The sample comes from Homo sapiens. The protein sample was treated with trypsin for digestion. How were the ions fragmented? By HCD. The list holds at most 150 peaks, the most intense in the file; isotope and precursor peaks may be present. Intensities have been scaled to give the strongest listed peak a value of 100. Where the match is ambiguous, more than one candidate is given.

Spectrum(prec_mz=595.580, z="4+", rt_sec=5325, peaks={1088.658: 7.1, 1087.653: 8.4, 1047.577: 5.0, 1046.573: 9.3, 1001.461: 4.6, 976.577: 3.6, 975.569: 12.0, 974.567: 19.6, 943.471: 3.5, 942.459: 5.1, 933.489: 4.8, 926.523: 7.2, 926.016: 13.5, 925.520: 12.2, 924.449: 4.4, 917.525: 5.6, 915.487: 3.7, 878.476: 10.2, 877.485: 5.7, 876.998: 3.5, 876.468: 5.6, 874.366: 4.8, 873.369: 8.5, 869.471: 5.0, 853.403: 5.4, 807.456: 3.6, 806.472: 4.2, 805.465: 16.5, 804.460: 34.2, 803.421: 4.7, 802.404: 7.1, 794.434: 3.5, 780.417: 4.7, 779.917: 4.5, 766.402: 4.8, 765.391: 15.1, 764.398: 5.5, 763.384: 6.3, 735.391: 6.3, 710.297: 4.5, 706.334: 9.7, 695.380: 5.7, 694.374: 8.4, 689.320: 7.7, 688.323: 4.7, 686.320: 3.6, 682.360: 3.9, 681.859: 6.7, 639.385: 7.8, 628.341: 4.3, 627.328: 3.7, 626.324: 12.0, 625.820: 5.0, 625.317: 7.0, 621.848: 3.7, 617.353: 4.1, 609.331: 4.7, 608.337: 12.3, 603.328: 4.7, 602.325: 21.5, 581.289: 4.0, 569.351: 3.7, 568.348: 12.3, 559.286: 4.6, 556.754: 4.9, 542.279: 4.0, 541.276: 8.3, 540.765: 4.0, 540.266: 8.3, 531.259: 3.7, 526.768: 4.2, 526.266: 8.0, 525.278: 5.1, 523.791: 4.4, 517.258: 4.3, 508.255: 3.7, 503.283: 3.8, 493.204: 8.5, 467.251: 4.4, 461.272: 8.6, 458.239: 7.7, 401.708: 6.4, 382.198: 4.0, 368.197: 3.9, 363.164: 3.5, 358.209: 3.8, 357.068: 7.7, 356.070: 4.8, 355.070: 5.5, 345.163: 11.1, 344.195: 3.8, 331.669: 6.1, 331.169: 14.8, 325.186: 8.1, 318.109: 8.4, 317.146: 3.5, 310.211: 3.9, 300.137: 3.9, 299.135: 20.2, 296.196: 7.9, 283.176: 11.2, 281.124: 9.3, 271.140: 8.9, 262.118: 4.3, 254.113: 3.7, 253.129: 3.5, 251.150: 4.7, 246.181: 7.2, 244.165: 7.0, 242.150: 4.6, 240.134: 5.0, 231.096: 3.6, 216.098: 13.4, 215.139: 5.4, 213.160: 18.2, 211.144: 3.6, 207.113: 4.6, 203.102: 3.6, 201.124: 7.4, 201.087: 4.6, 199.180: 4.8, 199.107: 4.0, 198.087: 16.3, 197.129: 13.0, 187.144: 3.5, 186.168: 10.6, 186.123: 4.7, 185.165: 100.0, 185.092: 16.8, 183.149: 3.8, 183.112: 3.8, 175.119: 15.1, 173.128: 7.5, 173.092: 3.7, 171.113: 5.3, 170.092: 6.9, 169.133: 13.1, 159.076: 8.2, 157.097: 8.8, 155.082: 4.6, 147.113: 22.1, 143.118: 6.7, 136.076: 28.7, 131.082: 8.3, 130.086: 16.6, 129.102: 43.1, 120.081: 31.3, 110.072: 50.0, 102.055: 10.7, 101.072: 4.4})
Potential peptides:
1. LVGGTTPGKGGQ(+0.98)THLGLPVFNTVK (prob. 85%)
Calculated mass: 2378.2958 Da | Backbone bonds with an ion: 9 of 23 | Protein: Succinate--CoA ligase [ADP/GDP-forming] subunit alpha, mitochondrial (SUCLG1, P53597) | Protein positions: 82-105 | Measured neutral mass: 2378.291 Da | Stretches of unproven order: L1-V2, G3-P7, G8-H14, G16-L17, P18-V19, N21-T22
Annotated peaks:
  110.07 H immonium
  120.08 F immonium
  129.10 y1-H2O
  130.09 y1-NH3
  147.11 y1
  185.17 a2
  186.17 a2 13C
  198.09 int GGT-H2O
  213.16 b2
  216.10 int GGT
  246.18 y2
  283.18 int PGK
  310.21 int LPV
  317.15 int GGTT
  344.20 int PVF
  363.16 int FNT
  458.24 int PVFN
  461.27 y4
  559.29 int PVFNT
  608.34 y5
  694.37 b15-H2O++
  779.92 b17-NH3++
  780.42 b17-NH3++ 13C
  794.43 b9-NH3
  804.46 y7
  805.47 y7 13C
  806.47 y7 13C2
  877.49 y17++
  974.57 y9
  975.57 y9 13C
  976.58 y9 13C2
  1087.65 y10
  1088.66 y10 13C